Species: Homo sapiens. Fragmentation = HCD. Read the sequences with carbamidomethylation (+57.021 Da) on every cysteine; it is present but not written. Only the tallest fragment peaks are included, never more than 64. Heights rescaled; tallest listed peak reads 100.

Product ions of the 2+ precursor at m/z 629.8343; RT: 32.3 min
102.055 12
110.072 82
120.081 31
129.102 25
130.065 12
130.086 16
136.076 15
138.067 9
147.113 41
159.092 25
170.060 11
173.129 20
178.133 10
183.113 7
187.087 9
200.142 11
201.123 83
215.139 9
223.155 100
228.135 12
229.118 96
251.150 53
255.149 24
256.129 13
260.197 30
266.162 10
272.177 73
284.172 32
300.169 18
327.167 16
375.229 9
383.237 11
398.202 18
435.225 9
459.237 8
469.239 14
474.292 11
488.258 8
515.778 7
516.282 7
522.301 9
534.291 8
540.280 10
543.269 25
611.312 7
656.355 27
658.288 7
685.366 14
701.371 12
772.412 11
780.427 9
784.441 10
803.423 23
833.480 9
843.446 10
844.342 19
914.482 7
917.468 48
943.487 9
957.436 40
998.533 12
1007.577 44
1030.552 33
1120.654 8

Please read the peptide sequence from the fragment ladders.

The neutral mass calculated from the precursor m/z 629.8343 and charge 2+ is 1257.654 Da.

y series from the C-terminal end, starting value H2O + H+ (19.018):
y1 147.113: +128.095 = K
y2 284.172: +137.059 = H
y3 383.237: +99.065 = V
y4 543.269: +160.032 = C(+57.02)
y5 656.355: +113.086 = L/I
y6 803.423: +147.068 = F
y7 917.468: +114.045 = N
y8 1030.552: +113.084 = L/I
Intact peptide (MH+) less the final y ion: 228.11 = possibly D + L/I, or E + V, or M + P (order not shown)

Partial sequence: <228.11>LNFLCVHK. Each L may be isoleucine.

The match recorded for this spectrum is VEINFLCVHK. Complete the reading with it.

- VE: calculated 228.111, observed 228.11
Its calculated mass is 1257.654 Da, and the precursor gives 1257.654.

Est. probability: 0.99
Peak identities: Imm-E (102.06), Imm-H (110.07), Imm-F (120.08), y1-H2O+ (129.10), y1-NH3+ (130.09), y1+ (147.11), a2+ (201.12), b2+ (229.12), y2-H2O+ (266.16), y2+ (284.17), y3+ (383.24), y7++ (459.24), y8++ (515.78), y8++ isotope (516.28), y4+ (543.27), y5+ (656.36), y6+ (803.42), y7+ (917.47), y8+ (1030.55)